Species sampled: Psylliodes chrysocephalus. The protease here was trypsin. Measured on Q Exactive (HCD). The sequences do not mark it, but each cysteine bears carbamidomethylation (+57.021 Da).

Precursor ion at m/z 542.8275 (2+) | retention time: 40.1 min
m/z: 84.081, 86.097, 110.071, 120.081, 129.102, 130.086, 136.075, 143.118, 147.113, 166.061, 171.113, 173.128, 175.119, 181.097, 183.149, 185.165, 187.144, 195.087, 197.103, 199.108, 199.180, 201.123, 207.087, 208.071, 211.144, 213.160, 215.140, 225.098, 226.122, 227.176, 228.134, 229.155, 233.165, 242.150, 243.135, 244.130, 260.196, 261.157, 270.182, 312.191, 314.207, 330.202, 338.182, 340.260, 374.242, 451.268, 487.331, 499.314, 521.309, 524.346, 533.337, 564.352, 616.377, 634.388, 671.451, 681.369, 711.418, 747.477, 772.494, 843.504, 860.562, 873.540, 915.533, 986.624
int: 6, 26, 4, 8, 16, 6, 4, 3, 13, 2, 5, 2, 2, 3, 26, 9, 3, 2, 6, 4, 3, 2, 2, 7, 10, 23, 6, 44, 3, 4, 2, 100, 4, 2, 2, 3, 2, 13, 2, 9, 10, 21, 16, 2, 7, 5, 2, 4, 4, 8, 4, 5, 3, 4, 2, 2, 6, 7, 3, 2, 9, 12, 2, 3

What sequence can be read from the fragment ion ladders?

The neutral mass of the precursor (m/z 542.8275, 2+) is 1083.640 Da.

y ions in order from the C-terminus, measured from water plus a proton (19.018):
y1 147.113: +128.095 = K
y2 261.157: +114.044 = N
y3 374.242: +113.085 = L/I
y4 521.309: +147.067 = F
y5 634.388: +113.079 = L/I
y6 747.477: +113.089 = L/I
y7 860.562: +113.085 = L/I
MH+ exceeds the last y ion by 224.09, corresponding to a gap consistent with H + S

b series, read from the N-terminus, starting from a proton (1.007):
b2 225.098: +224.091 = a gap consistent with H + S
b3 338.182: +113.084 = L/I
b4 451.268: +113.086 = L/I
b5 564.352: +113.084 = L/I
b6 711.418: +147.066 = F
Taking water and the last b ion from MH+ leaves 355.22 = a stretch of undetermined residues

Partial sequence: {224.091}LLLFLNK. I and L are not distinguished.

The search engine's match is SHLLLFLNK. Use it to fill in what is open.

224.091 Da is SH, whose residues add up to 224.091.
The peptide's calculated mass is 1083.644 Da.

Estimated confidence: secure, 99%
Fragment ions:
- 84.081: immonium K-NH3
- 86.097: immonium L/I
- 110.071: immonium H
- 120.081: immonium F
- 129.102: y1-H2O
- 130.086: y1-NH3
- 147.113: y1
- 197.103: a2
- 207.087: b2-H2O
- 225.098: b2
- 244.130: y2-NH3
- 261.157: y2
- 338.182: b3
- 340.260: internal LLL
- 374.242: y3
- 451.268: b4
- 487.331: internal LLLF
- 499.314: y8(2+)
- 521.309: y4
- 564.352: b5
- 634.388: y5
- 711.418: b6
- 747.477: y6
- 860.562: y7